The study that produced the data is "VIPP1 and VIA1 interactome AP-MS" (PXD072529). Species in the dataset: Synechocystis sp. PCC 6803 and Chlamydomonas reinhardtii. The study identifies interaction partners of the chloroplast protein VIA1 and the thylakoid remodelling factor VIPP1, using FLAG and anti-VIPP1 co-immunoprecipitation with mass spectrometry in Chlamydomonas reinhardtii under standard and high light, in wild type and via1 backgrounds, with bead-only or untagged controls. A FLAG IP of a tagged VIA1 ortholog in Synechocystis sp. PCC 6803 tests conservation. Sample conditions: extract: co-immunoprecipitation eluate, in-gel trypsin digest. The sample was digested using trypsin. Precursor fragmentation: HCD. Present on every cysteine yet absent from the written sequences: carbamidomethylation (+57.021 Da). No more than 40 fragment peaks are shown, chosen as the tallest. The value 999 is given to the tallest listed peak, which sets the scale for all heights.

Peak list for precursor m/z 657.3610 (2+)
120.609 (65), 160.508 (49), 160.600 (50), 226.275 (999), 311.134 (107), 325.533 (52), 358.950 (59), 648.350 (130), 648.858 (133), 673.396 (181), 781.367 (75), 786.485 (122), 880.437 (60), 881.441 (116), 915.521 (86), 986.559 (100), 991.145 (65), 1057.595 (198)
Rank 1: QQAAELGLQSLR (prob. 90%)
Calculated monoisotopic mass: 1312.7099 Da
Precursor mass error: -1.9 ppm
Explained intensity: 40%
Bond coverage: 5 of 11
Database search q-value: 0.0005
Order not fixed by the main ion series: G7-R12
Peak annotations:
* 673.396 = y_6
* 786.485 = y_7
* 915.521 = y_8
* 986.559 = y_9
* 1057.595 = y_10
* 311.134 = b_3-NH3
* 648.350 = parent-H2O^2+
* 648.858 = parent-H2O^2+ M+1